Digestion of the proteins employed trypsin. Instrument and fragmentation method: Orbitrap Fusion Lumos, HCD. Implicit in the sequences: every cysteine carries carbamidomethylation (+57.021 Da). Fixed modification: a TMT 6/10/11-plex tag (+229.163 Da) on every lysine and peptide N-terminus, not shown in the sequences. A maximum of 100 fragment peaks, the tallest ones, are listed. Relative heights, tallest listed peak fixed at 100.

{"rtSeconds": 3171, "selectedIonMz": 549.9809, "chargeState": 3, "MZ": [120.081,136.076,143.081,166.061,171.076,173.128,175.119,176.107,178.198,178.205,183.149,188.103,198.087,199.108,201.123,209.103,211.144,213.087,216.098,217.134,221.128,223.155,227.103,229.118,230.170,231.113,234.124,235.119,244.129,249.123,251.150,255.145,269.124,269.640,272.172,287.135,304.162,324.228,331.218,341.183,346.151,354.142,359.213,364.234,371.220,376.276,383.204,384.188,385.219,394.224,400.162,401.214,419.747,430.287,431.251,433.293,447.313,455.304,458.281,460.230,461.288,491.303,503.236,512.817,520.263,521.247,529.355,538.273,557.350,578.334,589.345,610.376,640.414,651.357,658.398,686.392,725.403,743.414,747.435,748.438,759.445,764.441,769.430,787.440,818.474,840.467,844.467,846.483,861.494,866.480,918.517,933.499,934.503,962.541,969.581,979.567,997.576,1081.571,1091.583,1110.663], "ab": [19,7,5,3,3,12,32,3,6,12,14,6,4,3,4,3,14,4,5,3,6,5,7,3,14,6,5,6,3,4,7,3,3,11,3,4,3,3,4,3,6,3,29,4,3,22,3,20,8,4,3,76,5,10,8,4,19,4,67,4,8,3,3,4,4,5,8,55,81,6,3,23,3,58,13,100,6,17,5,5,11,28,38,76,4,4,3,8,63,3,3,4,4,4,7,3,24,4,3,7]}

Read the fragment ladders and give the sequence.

Precursor: m/z 549.9809; charge: 3+; neutral mass: 1646.921 Da.

The y ladder begins at 19.018 (water plus a proton) and is read from the C-terminus:
y1 175.119: +156.101 = R
y2 304.162: +129.043 = E
y3 401.214: +97.052 = P
y4 538.273: +137.059 = H
y5 651.357: +113.084 = L/I
y6 764.441: +113.084 = L/I
y7 861.494: +97.053 = P
y8 962.541: +101.047 = T
y9 1091.583: +129.042 = E
Last y ion to MH+: 556.35 = a gap, left open

Stepping through the b ions from the N-terminus, beginning from a proton (1.007):
b1 359.213: +358.206 = E with the terminal +229.16
b2 458.281: +99.068 = V
b3 557.350: +99.069 = V
b4 686.392: +129.042 = E
b5 787.440: +101.048 = T
b7 997.576: +210.136 = tentatively L/I + P, order unknown
b8 1110.663: +113.087 = L/I

The spectrum is assigned to EVVETPLLHPER, calculated mass 1646.919 Da. Note that the steps do not separate L from I.

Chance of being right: 0.99
Identified fragments: 686.39 b4, 557.35 b3, 787.44 b5, 401.21 y3, 458.28 b2, 861.49 y7, 651.36 y5, 538.27 y4, 769.43 b5-H2O, 175.12 y1, 359.21 b1, 764.44 y6, 997.58 b7, 384.19 y3-NH3, 230.17 cleaved tag, 183.15 internal-PL-CO, 211.14 internal-PL, 658.40 a4, 269.64 y4(2+), 759.45 a5, 430.29 a2, 461.29 internal-PLLH, 529.36 a3, 431.25 y7(2+), 969.58 a7, 227.10 internal-PE, 251.15 internal-LH, 1110.66 b8, 235.12 internal-HP, 521.25 y4-NH3, 223.16 internal-LH-CO, 331.22 a1, 962.54 y8, 364.23 internal-LLH, 201.12 internal-VE-CO, 520.26 y4-H2O, 287.14 y2-NH3, 844.47 y7-NH3, 383.20 y3-H2O, 866.48 b6-H2O, 199.11 internal-TP, 324.23 internal-PLL, 304.16 y2, 1091.58 y9, 979.57 b7-H2O, 229.12 internal-VE